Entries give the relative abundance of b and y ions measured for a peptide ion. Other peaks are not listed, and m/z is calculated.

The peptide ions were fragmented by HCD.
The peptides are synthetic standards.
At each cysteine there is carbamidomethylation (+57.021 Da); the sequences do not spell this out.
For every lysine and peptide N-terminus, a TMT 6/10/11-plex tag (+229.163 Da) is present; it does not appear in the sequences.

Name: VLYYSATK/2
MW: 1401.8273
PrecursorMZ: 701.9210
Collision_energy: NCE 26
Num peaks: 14
329.239 100 b1
376.276 30 y1
442.323 67 b2
477.323 25 y2
548.361 26 y3
605.386 71 b3
635.393 57 y4
768.449 42 b4
798.456 73 y5
855.481 12 b5
926.518 11 b6
961.519 92 y6
1027.566 10 b7
1074.603 92 y7

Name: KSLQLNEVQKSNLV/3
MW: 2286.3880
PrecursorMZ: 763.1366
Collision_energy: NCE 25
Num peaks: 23
231.170 3 y2
394.276 10 b3(2+)
432.245 3 y4
458.305 41 b4(2+)
459.285 7 y6(2+)
508.819 7 y7(2+)
514.847 38 b5(2+)
571.869 34 b6(2+)
636.390 100 b7(2+)
685.924 100 b8(2+)
749.953 52 b9(2+)
787.544 3 b3
789.503 24 y5
915.603 3 b4
917.562 38 y6
928.582 14 b10(2+)
972.098 10 b11(2+)
1016.630 17 y7
1028.687 3 b5
1029.120 7 b12(2+)
1145.673 3 y8
1259.716 10 y9
1372.800 3 y10

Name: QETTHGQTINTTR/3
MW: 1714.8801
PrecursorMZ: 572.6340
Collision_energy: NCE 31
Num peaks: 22
175.119 20 y1
377.214 3 y3
413.716 41 b5(2+)
442.227 36 b6(2+)
487.271 8 b2
491.257 21 y4
506.256 48 b7(2+)
514.268 50 y9(2+)
556.780 18 b8(2+)
564.791 3 y10(2+)
588.319 13 b3
604.341 29 y5
613.322 8 b9(2+)
615.315 4 y11(2+)
670.344 12 b10(2+)
689.367 67 b4
705.389 52 y6
771.391 3 b12(2+)
826.426 8 b5
833.448 35 y7
890.469 100 y8
1027.528 8 y9

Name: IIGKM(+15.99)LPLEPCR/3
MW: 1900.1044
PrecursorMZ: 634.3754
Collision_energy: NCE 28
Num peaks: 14
175.119 23 y1
343.254 23 b1
432.202 84 y3
435.812 9 b4(2+)
456.338 12 b2
509.330 11 b5(2+)
565.872 56 b6(2+)
614.399 5 b7(2+)
670.941 13 b8(2+)
723.394 12 y10(2+)
735.462 100 b9(2+)
771.382 30 y6
779.936 25 y11(2+)
864.004 11 b11(2+)

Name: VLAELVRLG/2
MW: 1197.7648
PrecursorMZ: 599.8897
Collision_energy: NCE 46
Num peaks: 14
189.123 4 y2
329.239 34 b1
345.224 9 y3
442.323 29 b2
444.293 6 y4
505.832 4 b7(2+)
513.360 39 b3
557.377 19 y5
642.402 100 b4
686.420 4 y6
755.486 31 b5
757.457 10 y7
854.555 6 b6
870.541 16 y8

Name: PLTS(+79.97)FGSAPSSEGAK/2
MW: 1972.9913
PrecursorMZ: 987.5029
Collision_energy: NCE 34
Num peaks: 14
327.223 5 b1
376.276 100 y1
440.307 73 b2
447.313 17 y2
504.334 66 y3
541.355 33 b3
633.377 16 y4
720.409 16 y5
807.441 7 y6
904.494 91 y7
975.531 18 y8
1062.563 7 y9
1119.584 17 y10
1266.653 13 y11

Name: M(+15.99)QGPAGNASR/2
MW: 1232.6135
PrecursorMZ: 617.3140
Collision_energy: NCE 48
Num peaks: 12
175.119 100 y1
262.151 16 y2
333.188 12 y3
377.206 9 b1
447.231 13 y4
504.252 9 y5
562.286 11 b3
575.290 8 y6
672.342 27 y7
729.364 38 y8
730.376 14 b5
857.422 27 y9

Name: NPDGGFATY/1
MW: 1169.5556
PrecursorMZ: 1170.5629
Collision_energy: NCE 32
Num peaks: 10
283.129 5 y2
344.213 100 b1
441.266 14 b2
556.293 91 b3
613.314 17 b4
670.336 39 b5
817.404 48 b6
827.357 28 y8
888.441 47 b7
989.489 24 b8

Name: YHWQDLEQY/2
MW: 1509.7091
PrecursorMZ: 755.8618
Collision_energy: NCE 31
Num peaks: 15
182.081 5 y1
310.140 5 y2
393.234 7 b1
422.719 16 b4(2+)
480.232 100 b5(2+)
530.292 34 b2
536.774 21 b6(2+)
601.296 27 b7(2+)
665.325 7 b8(2+)
716.372 15 b3
844.430 12 b4
959.457 32 b5
1072.541 12 b6
1201.584 22 b7
1329.642 1 b8

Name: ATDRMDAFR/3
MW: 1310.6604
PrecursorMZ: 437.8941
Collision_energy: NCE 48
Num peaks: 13
175.119 100 y1
301.207 34 b1
322.187 11 y2
337.195 20 b4(2+)
393.224 62 y3
398.200 6 y6(2+)
402.255 18 b2
402.715 3 b5(2+)
455.714 1 y7(2+)
460.229 35 b6(2+)
508.251 20 y4
517.282 34 b3
639.292 13 y5

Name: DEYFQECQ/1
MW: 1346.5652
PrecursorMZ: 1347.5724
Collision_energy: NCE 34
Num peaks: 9
147.076 4 y1
307.107 6 y2
345.197 50 b1
474.240 100 b2
637.303 84 b3
784.371 53 b4
912.430 37 b5
1041.473 24 b6
1201.503 7 b7

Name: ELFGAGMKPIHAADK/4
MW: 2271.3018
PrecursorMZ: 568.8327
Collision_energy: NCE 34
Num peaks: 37
317.192 1 y4(2+)
359.213 4 b1
376.276 29 y1
385.722 31 y5(2+)
446.615 1 y8(3+)
472.297 10 b2
490.295 3 y9(3+)
490.790 8 y7(2+)
491.303 30 y2
509.302 2 y10(3+)
532.981 6 y11(3+)
547.318 53 b11(3+)
551.989 1 y12(3+)
562.340 68 y3
570.997 22 b12(3+)
594.676 8 b13(3+)
601.011 2 y13(3+)
619.365 7 b3
633.018 4 b14(3+)
633.377 81 y4
638.706 3 y14(3+)
646.875 100 b8(2+)
669.419 4 y8(2+)
676.387 18 b4
695.402 6 b9(2+)
734.939 1 y9(2+)
747.424 6 b5
751.944 76 b10(2+)
763.450 4 y10(2+)
770.436 13 y5
798.968 1 y11(2+)
804.445 12 b6
820.473 4 b11(2+)
827.479 3 y12(2+)
883.520 2 y6
935.486 3 b7
980.573 4 y7

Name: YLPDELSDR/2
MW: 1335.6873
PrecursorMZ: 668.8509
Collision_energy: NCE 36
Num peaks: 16
175.119 100 y1
290.146 5 y2
377.178 6 y3
393.234 93 b1
416.196 1 y7(2+)
490.262 28 y4
506.318 72 b2
619.305 70 y5
718.397 53 b4
734.332 5 y6
831.384 49 y7
847.440 43 b5
944.468 23 y8
960.524 9 b6
1047.556 4 b7
1162.583 20 b8

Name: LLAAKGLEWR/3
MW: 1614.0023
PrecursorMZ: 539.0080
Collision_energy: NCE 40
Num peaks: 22
175.119 54 y1
343.254 36 b1
361.198 100 y2
456.338 20 b2
478.339 12 b5(2+)
490.241 3 y3
506.850 37 b6(2+)
509.306 2 y6(2+)
527.375 18 b3
544.824 6 y7(2+)
563.392 27 b7(2+)
580.343 11 y8(2+)
598.413 9 b4
603.325 2 y4
627.913 52 b8(2+)
636.885 21 y9(2+)
660.346 9 y5
720.953 8 b9(2+)
1017.604 1 y6
1088.641 2 y7
1159.678 4 y8
1272.763 2 y9